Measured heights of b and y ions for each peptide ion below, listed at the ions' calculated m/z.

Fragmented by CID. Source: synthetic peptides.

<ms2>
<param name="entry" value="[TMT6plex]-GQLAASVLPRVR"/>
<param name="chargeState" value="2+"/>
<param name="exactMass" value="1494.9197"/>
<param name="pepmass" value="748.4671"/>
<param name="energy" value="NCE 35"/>
<mass_to_charge>287.192 415.250 484.804 527.341 528.334 599.371 605.375 611.877 640.425 661.411 670.409 757.441 826.526 856.509 897.563 968.600 969.593 1081.684 1222.747 1321.815</mass_to_charge>
<rel_int>10 50 10 40 70 60 20 60 50 70 999 30 40 60 20 40 140 10 20 40</rel_int>
<label>"b1" "b2" "y9++" "y4" "b3" "b4" "y11++" "b10++" "y5" "b11++" "b5" "b6" "y7" "b7" "y8" "y9" "b8" "y10" "b10" "b11"</label>
</ms2>

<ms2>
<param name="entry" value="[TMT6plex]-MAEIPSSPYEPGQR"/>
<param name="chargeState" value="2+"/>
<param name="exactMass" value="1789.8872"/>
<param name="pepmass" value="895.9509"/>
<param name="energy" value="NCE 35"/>
<mass_to_charge>361.211 423.709 432.248 457.252 561.290 586.294 674.374 771.427 846.410 858.459 933.442 945.491 1020.474 1117.527 1205.607 1230.611 1334.650 1359.654 1430.691 1431.703 1616.783</mass_to_charge>
<rel_int>100 10 120 320 739 10 519 20 120 40 40 80 40 999 20 190 230 60 100 50 20</rel_int>
<label>"b1" "y7++" "b2" "y4" "b3" "y5" "b4" "b5" "y7" "b6" "y8" "b7" "y9" "y10" "b9" "y11" "b10" "y12" "y13" "b11" "b13"</label>
</ms2>

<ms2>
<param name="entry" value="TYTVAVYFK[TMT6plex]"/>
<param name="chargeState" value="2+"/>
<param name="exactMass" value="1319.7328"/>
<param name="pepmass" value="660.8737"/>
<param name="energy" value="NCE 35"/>
<mass_to_charge>265.118 366.166 376.276 393.242 465.234 523.344 528.818 536.271 610.350 635.340 686.407 785.476 798.403 856.513 945.472 955.581 1056.629</mass_to_charge>
<rel_int>20 20 689 10 40 759 100 100 20 350 999 290 150 230 230 30 30</rel_int>
<label>"b2" "b3" "y1" "y4++" "b4" "y2" "y7++" "b5" "y8++" "b6" "y3" "y4" "b7" "y5" "b8" "y6" "y7"</label>
</ms2>

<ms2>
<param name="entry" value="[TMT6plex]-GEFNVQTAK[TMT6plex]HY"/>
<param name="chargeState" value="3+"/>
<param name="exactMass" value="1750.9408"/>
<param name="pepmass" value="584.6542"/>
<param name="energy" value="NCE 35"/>
<mass_to_charge>319.140 338.703 374.221 416.234 424.745 488.774 538.309 563.303 668.864 676.398 677.346 717.411 747.435 776.414 785.941 848.483 904.473 976.541 1005.520 1076.557</mass_to_charge>
<rel_int>285 95 59 119 167 48 95 190 48 190 547 999 155 274 71 274 131 36 24 24</rel_int>
<label>"y2" "y3++" "y4++" "b2" "y5++" "y6++" "y7++" "b3" "y9++" "y3" "b4" "b9++" "y4" "b5" "b10++" "y5" "b6" "y6" "b7" "b8"</label>
</ms2>

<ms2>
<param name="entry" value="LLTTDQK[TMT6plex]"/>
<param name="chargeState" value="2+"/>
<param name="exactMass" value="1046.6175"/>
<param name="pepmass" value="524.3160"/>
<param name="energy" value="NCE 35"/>
<mass_to_charge>227.175 328.223 360.708 376.276 411.232 429.271 467.774 504.334 544.298 619.361 672.356 720.409 821.457 934.541</mass_to_charge>
<rel_int>170 150 30 689 999 40 150 490 260 310 180 320 509 10</rel_int>
<label>"b2" "b3" "y4++" "y1" "y5++" "b4" "y6++" "y2" "b5" "y3" "b6" "y4" "y5" "y6"</label>
</ms2>

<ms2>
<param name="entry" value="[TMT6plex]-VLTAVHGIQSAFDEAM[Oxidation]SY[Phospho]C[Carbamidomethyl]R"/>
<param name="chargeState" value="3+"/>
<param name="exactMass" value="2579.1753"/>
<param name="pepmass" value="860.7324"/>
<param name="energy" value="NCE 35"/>
<mass_to_charge>289.593 329.239 335.150 406.627 425.771 442.323 454.282 506.667 510.824 543.370 564.180 574.853 578.179 614.407 618.369 637.715 653.888 665.211 673.233 713.476 716.749 727.422 780.778 784.935 812.247 837.320 849.457 850.535 865.831 883.284 884.975 907.556 934.361 958.493 983.895 1002.009 1012.326 1019.413 1020.640 1069.937 1123.524 1126.479 1127.353 1148.699 1203.539 1235.731 1274.422 1306.768 1345.459 1432.491 1453.836 1560.549 1673.634 1730.655</mass_to_charge>
<rel_int>20 60 70 30 210 80 909 40 310 240 50 999 220 350 390 140 370 280 210 869 200 519 290 839 689 480 519 340 30 310 310 140 240 210 40 90 250 80 250 80 270 80 430 110 170 50 430 50 200 180 20 20 10 30</rel_int>
<label>"y3++" "b1" "y2" "y5++" "b6++" "b2" "b7++" "y7++" "b8++" "b3" "y8++" "b9++" "y3" "b4" "b10++" "y9++" "b11++" "y4" "y10++" "b5" "y11++" "b12++" "y12++" "b13++" "y5" "y13++" "b14++" "b6" "y14++" "y6" "b15++" "b7" "y15++" "b16++" "y16++" "b17++" "y7" "y17++" "b8" "y18++" "b18++" "y19++" "y8" "b9" "b19++" "b10" "y9" "b11" "y10" "y11" "b12" "y12" "y13" "y14"</label>
</ms2>

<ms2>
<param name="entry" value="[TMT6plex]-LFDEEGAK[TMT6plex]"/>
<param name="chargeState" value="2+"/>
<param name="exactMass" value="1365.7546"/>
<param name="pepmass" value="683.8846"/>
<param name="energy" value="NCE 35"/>
<mass_to_charge>343.254 376.276 439.227 447.313 490.323 504.334 512.761 605.350 633.377 734.392 762.419 863.435 877.446 920.456 991.493 1024.515</mass_to_charge>
<rel_int>180 120 20 50 100 350 10 999 230 160 619 240 170 50 100 280</rel_int>
<label>"b1" "y1" "y6++" "y2" "b2" "y3" "y7++" "b3" "y4" "b4" "y5" "b5" "y6" "b6" "b7" "y7"</label>
</ms2>

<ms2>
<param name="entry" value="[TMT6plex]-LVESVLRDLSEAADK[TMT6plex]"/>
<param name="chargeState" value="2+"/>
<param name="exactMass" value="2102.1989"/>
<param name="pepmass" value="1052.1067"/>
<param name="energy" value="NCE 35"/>
<mass_to_charge>343.254 376.276 442.323 491.303 513.829 562.340 571.365 627.885 633.377 658.397 671.401 673.878 723.412 735.922 757.466 762.419 766.928 771.440 806.959 831.449 849.452 864.472 870.550 880.983 962.536 1026.651 1077.562 1141.678 1233.664 1254.762 1341.794 1346.748 1445.816 1470.837 1532.848 1541.874 1612.911 1661.891 1727.938 1760.959</mass_to_charge>
<rel_int>70 739 50 120 10 80 160 20 240 90 30 30 50 90 160 70 420 60 70 40 140 779 120 70 480 160 180 500 50 100 60 50 10 250 110 80 90 20 999 60</rel_int>
<label>"b1" "y1" "b2" "y2" "b7++" "y3" "b3" "b9++" "y4" "b4" "b10++" "y10++" "y11++" "b11++" "b5" "y5" "y12++" "b12++" "b13++" "y13++" "y6" "b14++" "b6" "y14++" "y7" "b7" "y8" "b8" "y9" "b9" "b10" "y10" "y11" "b11" "y12" "b12" "b13" "y13" "b14" "y14"</label>
</ms2>

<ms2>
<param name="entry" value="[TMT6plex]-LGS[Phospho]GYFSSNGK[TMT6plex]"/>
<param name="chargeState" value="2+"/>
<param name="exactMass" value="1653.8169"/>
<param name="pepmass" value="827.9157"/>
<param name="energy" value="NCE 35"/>
<mass_to_charge>343.254 376.276 400.276 433.297 434.740 544.782 547.340 567.274 624.296 628.281 634.372 721.404 787.359 868.473 934.427 1031.536 1088.557 1222.534 1255.556 1279.556 1312.577</mass_to_charge>
<rel_int>110 140 90 70 20 10 60 20 20 10 120 180 999 220 120 60 699 20 20 30 20</rel_int>
<label>"b1" "y1" "b2" "y2" "y6++" "y8++" "y3" "b3" "b4" "y9++" "y4" "y5" "b5" "y6" "b6" "y7" "y8" "b9" "y9" "b10" "y10"</label>
</ms2>

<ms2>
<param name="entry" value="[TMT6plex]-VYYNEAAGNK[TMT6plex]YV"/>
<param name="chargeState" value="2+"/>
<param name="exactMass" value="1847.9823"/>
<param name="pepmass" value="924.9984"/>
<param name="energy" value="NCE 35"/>
<mass_to_charge>329.239 492.302 638.407 655.365 679.351 752.450 760.883 769.408 784.927 809.472 866.459 880.509 898.451 951.546 969.488 1040.525 1080.589 1097.547 1194.632 1211.589 1357.695 1520.758</mass_to_charge>
<rel_int>270 300 210 240 20 200 20 240 999 539 899 500 559 519 360 340 190 100 360 130 320 519</rel_int>
<label>"b1" "b2" "y3" "b3" "y10++" "y4" "y11++" "b4" "b10++" "y5" "b11++" "y6" "b5" "y7" "b6" "b7" "y8" "b8" "y9" "b9" "y10" "y11"</label>
</ms2>

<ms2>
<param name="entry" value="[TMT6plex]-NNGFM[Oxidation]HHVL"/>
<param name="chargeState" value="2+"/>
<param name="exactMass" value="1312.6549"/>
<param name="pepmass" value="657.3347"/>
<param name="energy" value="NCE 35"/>
<mass_to_charge>368.229 473.724 505.288 515.278 542.253 591.787 662.346 809.381 946.440</mass_to_charge>
<rel_int>60 40 20 10 919 999 20 70 200</rel_int>
<label>"y3" "b6++" "y4" "b3" "b7++" "b8++" "b4" "b5" "b6"</label>
</ms2>